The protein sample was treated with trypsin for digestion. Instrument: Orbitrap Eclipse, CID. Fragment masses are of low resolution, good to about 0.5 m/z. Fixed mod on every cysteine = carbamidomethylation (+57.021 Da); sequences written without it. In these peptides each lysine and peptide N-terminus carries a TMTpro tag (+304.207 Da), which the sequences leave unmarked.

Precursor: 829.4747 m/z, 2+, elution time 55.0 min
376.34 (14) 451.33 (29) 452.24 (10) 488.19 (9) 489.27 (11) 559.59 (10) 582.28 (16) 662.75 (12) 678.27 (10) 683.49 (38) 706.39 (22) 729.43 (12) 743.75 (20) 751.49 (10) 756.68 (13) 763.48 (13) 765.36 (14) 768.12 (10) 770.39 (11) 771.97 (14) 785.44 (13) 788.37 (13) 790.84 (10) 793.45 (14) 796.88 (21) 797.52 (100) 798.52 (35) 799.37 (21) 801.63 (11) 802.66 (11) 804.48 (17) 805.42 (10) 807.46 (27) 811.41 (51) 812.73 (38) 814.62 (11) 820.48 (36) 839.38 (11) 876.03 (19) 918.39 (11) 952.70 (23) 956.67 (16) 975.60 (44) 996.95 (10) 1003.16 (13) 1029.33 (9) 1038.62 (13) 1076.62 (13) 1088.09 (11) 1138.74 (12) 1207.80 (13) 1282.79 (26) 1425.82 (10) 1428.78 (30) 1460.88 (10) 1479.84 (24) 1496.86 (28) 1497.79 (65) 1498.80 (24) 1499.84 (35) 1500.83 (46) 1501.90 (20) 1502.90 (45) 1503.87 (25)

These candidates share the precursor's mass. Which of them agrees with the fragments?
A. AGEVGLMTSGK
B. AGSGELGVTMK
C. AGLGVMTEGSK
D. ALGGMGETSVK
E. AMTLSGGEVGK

Pick B, AGSGELGVTMK. Matches among the b and y ions: 4 for A, 13 for B, 5 for C, 5 for D and 5 for E.

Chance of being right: 99%
Identified fragments: [(975.60, "b8"), (683.49, "y3"), (820.48, "p-H2O^2"), (451.33, "y1"), (1282.79, "y10"), (952.70, "y6"), (706.39, "b5"), (582.28, "y2"), (376.34, "b1"), (1207.80, "b10 or y9-H2O"), (1076.62, "b9"), (1138.74, "y8"), (452.24, "y1 isotope")]